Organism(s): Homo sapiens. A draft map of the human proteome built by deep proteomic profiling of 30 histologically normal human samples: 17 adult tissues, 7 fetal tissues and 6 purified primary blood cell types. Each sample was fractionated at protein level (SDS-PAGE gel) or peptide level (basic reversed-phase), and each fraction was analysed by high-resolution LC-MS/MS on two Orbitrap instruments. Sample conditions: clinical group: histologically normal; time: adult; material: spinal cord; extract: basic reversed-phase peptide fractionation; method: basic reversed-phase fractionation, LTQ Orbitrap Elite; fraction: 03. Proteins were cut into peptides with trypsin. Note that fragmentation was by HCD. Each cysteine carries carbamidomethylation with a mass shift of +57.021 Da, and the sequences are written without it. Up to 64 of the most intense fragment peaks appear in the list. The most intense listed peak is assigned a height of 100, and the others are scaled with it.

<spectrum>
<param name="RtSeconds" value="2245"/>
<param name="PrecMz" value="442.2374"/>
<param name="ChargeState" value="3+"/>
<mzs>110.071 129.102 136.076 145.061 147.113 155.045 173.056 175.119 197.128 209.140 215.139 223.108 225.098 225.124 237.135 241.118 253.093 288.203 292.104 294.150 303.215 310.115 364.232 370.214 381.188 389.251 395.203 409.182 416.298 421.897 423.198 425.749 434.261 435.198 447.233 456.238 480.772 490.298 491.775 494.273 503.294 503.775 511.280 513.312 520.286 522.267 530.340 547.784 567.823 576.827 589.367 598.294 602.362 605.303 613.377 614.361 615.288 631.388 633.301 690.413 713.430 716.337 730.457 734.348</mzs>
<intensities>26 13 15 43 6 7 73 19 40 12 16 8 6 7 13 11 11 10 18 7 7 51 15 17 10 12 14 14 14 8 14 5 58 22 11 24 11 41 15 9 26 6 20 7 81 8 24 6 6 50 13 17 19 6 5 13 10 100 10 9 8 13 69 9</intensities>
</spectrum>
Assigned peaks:
y(1)	147.113
y(2)	303.215
y(3)	416.298
y(4)	530.340
y(5)	631.388
y(6)	730.457
y(7)^2	434.261
y(8)^2	491.775
y(9)^2	520.286
y(10)^2	576.827
b(1)	173.056
y(1)-H2O	129.102
y(4)-NH3	513.312
y(5)-H2O	613.377
y(5)-NH3	614.361
y(6)-NH3	713.430
y(7)-NH3^2	425.749
y(9)-H2O^2	511.280
y(10)-H2O^2	567.823
a(1)	145.061
internal HV-CO	209.140
internal DH-CO	225.098
internal HV	237.135
internal DH	253.093
internal GDH	310.115
internal GDHV	409.182
internal LGDH	423.198
imm(H)	110.071
Rank 1: (+43.01)-ELGDHVTNLRK [near certain, 99%]
PTMs: carbamylation on the N-terminus
Elemental formula: C55H93N19O19
Theoretical neutral mass: 1323.6895 Da
Error: +0.6 ppm
Bond coverage: 10 of 10
Observed mass: 1323.690 Da
Order not shown by the fragments: none